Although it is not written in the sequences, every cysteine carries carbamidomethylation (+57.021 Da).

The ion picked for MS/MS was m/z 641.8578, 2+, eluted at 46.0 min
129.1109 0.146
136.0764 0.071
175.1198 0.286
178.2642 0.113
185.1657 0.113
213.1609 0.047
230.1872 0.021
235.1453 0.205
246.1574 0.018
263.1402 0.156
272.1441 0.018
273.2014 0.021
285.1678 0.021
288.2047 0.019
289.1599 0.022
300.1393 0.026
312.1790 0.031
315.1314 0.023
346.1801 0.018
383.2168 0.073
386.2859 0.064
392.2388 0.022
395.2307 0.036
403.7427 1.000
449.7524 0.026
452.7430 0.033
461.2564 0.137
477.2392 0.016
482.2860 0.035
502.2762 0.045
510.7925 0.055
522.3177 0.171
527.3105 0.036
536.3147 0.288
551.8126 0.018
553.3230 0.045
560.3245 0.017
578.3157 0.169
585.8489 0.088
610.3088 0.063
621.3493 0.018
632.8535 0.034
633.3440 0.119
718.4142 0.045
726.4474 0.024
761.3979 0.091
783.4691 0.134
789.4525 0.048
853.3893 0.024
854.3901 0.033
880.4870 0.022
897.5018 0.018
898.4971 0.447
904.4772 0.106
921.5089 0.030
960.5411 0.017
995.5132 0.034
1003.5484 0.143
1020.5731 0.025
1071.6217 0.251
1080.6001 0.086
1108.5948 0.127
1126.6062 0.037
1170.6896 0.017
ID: YVVDAGRPHIR - very strong, 99%
Mods: none; Elemental formula: C57H91N19O15; Monoisotopic mass: 1281.6942 Da; Intensity explained: 55%; Species: Rhizobium etli; Measured neutral mass: 1281.701 Da
Labelled peaks: 136.0764 -> imm. Y; 175.1198 -> y1; 235.1453 -> a2; 263.1402 -> b2; 285.1678 -> int. AGR; 288.2047 -> y2; 395.2307 -> y7-NH3++; 403.7427 -> y7++; 452.7430 -> y8-NH3++; 461.2564 -> y8++; 477.2392 -> b4; 502.2762 -> y9-NH3++; 510.7925 -> y9++; 522.3177 -> y4; 551.8126 -> y10-NH3++; 560.3245 -> y10++; 632.8535 -> p-H2O++; 633.3440 -> p-NH3++; 718.4142 -> y6-NH3; 761.3979 -> b7; 789.4525 -> y7-NH3; 904.4772 -> y8-NH3; 921.5089 -> y8; 995.5132 -> b9; 1003.5484 -> y9-NH3; 1020.5731 -> y9; 1080.6001 -> a10; 1108.5948 -> b10

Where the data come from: Taxon: Rhizobium etli CFN 42. Experimental condition: strain: CFN42; material: bacteroids from root nodules; setting: symbiosis with Phaseolus vulgaris; time: 18 days post-inoculation. The digesting enzyme was trypsin. The instrument was LTQ, and the fragmentation method was HCD.